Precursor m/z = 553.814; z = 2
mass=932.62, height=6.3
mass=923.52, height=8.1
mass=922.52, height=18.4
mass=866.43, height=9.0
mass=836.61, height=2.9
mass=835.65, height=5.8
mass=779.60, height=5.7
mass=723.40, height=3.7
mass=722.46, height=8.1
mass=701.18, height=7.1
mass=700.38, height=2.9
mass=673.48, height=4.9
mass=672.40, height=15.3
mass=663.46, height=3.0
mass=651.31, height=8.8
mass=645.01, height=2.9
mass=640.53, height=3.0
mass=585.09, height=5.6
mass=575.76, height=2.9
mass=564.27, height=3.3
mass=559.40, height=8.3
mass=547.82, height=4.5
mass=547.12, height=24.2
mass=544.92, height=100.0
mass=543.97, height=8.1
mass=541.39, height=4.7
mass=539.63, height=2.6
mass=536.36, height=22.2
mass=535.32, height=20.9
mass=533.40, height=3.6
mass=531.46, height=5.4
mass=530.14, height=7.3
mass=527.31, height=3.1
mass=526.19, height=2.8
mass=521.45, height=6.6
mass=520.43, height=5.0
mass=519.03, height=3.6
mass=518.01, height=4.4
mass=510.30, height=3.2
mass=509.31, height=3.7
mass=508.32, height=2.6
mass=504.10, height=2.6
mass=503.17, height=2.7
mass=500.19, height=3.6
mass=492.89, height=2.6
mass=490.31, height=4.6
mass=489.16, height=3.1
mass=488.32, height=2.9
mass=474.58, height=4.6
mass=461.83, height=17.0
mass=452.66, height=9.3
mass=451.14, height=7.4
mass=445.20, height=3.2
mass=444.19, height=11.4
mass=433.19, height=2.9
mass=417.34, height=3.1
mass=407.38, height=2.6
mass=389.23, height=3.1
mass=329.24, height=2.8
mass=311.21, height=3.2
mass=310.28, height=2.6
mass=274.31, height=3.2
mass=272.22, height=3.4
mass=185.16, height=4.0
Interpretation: LASYLDK(+42.01)VR - 99%
Modified residues: acetylation on K7 | Chemical formula: C50H83N13O15 | Monoisotopic mass: 1105.6132 Da | Backbone bonds with an ion: 7 of 8
Peak annotations: 544.92 parent-H2O++; 922.52 y7; 461.83 y7++; 672.40 y5; 444.19 y3; 559.40 y4; 923.52 y7 M+1; 932.62 b8; 835.65 y6; 673.48 y5 M+1; 541.39 y4-H2O; 185.16 b2; 272.22 b3; 445.20 y3 M+1; 274.31 y2; 663.46 b6; 836.61 y6 M+1

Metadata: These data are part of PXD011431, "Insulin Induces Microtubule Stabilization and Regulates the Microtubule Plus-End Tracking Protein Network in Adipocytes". Organisms in this study: Rattus norvegicus and Mus musculus. Immunoprecipitation, SDS-PAGE with Coomassie stain; interactome lanes cut into seven slices or single protein bands excised; in-gel trypsin digestion, C18 desalting; LC-MS/MS on Orbitrap Elite and Orbitrap Fusion Lumos. Expect fragment mass errors of up to 0.5 m/z.